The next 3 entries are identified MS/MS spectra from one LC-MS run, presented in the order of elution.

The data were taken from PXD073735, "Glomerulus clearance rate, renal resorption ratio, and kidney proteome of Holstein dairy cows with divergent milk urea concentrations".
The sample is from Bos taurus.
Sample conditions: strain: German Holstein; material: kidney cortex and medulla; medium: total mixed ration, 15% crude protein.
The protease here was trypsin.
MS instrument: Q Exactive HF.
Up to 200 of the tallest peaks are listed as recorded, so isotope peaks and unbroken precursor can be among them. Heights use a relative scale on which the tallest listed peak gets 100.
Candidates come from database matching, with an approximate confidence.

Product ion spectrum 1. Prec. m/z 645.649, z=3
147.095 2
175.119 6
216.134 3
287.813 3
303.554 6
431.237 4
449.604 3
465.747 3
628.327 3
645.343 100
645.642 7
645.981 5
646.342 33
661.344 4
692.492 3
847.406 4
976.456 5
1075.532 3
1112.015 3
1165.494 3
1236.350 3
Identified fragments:
175.119	y1
431.237	y3
661.344	y5
847.406	y7
976.456	y8
1075.532	y9
216.134	b2
Proposed sequence: SKEEQEKVEADMVQQR with an M+1 precursor (confidence 90%)
Molecular formula: C78H132N24O31S
Theoretical neutral mass: 1932.9211 Da
Cleavages seen: 7 of 15
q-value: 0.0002
Order not fixed by the main ion series: S1-K2, E3-K7, A10-D11, M12-V13

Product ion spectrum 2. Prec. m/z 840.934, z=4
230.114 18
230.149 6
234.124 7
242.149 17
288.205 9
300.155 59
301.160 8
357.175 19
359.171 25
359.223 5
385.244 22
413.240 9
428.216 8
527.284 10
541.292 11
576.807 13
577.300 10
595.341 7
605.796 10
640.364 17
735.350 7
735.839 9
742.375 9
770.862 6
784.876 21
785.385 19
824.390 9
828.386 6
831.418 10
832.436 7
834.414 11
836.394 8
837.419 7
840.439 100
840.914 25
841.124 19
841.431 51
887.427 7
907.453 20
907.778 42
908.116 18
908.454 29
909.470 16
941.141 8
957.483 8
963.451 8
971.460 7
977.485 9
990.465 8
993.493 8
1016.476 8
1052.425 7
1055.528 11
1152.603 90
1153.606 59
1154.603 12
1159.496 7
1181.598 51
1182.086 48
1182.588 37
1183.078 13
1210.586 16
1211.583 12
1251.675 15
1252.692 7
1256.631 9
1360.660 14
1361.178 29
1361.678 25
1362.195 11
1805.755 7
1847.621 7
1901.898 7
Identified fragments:
1152.603	y10
576.807	y10 2+
1251.675	y11
832.436	y14 2+
1181.598	y21 2+
1360.660	y24 2+
907.453	y24 3+
300.155	b3
413.240	b4
541.292	b5
640.364	b6
385.244	a4
357.175	int. DIQ
359.171	int. PNF
301.160	b3 iso1
1153.606	y10 iso1
1154.603	y10 iso2
Proposed sequence: ALDIQVPNFPADETKGFHQVPFGSTVFIER with an M+1 precursor (confidence 85%); ALDIQVPN(deam)FPADETKGFHQVPFGSTVFIER (confidence 5%)
Either deamidation, or the instrument picked a heavier isotope.
Molecular formula: C155H231N39O45
Theoretical neutral mass: 3358.6986 Da
Cleavages seen: 8 of 29
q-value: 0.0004
Order not fixed by the main ion series: A1-D3, P7-F9, P10-G16, F17-Q19, P21-R30

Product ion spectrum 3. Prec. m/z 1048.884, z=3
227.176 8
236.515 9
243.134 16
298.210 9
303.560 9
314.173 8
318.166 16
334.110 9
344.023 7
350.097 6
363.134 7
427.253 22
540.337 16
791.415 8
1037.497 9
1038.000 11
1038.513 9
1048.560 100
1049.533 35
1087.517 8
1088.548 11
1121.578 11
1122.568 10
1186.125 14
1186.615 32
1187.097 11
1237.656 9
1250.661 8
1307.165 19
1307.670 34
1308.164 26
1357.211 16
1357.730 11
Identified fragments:
318.166	y3
298.210	b3
427.253	b4
540.337	b5
1121.578	b20 2+
1307.165	b23 2+
1307.670	b23 2+ iso1
1308.164	b23 2+ iso2
Proposed sequence: LALELPNVTKEDSAFQKDLEELEVILGE with an M+2 precursor (confidence 85%)
Molecular formula: C140H228N32O49
Theoretical neutral mass: 3141.6333 Da
Cleavages seen: 6 of 27
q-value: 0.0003
Order not fixed by the main ion series: L1-L3, P6-E20, E21-E23, V24-I25, L26-E28